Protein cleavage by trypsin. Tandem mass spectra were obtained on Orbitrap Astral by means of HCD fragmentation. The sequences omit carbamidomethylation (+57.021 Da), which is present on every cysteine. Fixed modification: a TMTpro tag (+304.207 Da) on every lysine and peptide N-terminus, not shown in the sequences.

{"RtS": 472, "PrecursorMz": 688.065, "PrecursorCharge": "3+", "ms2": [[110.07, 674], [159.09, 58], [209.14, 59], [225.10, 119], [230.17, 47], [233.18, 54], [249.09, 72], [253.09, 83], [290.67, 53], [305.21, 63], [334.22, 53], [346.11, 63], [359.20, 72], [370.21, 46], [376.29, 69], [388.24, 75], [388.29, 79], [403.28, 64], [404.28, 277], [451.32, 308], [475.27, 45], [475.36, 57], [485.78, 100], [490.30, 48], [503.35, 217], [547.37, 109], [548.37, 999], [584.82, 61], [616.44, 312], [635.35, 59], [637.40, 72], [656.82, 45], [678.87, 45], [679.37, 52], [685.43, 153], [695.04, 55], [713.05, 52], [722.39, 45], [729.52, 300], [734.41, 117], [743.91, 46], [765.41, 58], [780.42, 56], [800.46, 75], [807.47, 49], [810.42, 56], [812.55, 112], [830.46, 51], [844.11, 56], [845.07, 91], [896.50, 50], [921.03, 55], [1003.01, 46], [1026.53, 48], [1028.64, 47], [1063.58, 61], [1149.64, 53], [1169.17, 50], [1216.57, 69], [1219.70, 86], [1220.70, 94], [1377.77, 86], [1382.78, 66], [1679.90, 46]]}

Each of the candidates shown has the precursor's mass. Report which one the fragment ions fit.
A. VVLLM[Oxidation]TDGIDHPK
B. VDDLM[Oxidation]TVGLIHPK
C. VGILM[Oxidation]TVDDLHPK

Choice A, VVLLM[Oxidation]TDGIDHPK. Matching the b and y ions to the spectrum gives 12 for A, 5 for B and 6 for C.

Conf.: 99%
Ions assigned: 451.32 = y1, 548.37 = y2, 685.43 = y3, 800.46 = y4, 485.78 = y6^2+, 780.42 = y11^2+, 404.28 = b1, 503.35 = b2, 616.44 = b3, 729.52 = b4, 1149.64 = b8, 1377.77 = b10, 896.50 = y5-17, 584.82 = y8-18^2+, 812.55 = b5-64, 376.29 = a1, 475.36 = a2, 225.10 = DH-28 internal, 249.09 = M[Oxidation]T internal, 253.09 = DH internal, 110.07 = imm. H, 305.21 = intact tag